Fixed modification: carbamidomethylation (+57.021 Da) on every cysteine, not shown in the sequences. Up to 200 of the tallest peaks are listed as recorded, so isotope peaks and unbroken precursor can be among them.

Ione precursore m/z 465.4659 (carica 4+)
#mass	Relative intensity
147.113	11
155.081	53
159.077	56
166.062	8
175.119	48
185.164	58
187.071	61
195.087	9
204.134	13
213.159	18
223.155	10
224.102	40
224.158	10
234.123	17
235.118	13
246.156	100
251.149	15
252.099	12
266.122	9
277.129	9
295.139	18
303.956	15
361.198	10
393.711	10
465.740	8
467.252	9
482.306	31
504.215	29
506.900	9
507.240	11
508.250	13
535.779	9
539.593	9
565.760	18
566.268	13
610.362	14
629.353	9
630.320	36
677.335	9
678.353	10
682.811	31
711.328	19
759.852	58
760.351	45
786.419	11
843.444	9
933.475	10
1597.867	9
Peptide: ADGPPGPHDGGDRPSAEAR
Est. probability: 0.99
Chemical formula: C75H115N27O29; Explained intensity: 59%; Bond coverage: 10 of 18; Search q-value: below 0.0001; From protein: TBC1 domain family member 10B (TBC1D10B, Q4KMP7); Position in protein: 785-803; Protein's organism: Homo sapiens; Observed mass: 1857.834 Da; Order taken from the database: A1-D2, G3-P4, P7-H8, G10-D12, P14-E17
Marked peaks:
155.081 → int GP
159.077 → a2
175.119 → y1
187.071 → b2
235.118 → int PH
246.156 → y2
393.711 → y7(2+)
504.215 → int PGPHD
506.900 → y15(3+)
507.240 → y15(3+) M+1
508.250 → y10(2+)
565.760 → y11(2+)
630.320 → y6
682.811 → y13(2+)
711.328 → y14(2+)
759.852 → y15(2+)
760.351 → y15(2+) M+1
786.419 → y7

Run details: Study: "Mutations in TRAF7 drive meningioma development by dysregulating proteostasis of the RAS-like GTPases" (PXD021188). The sample originates from Homo sapiens. Recorded for this sample: material: primary meningeal cells; extract: tryptic digest, total proteome. Proteins were proteolysed with trypsin. Analysis was carried out on Q Exactive HF.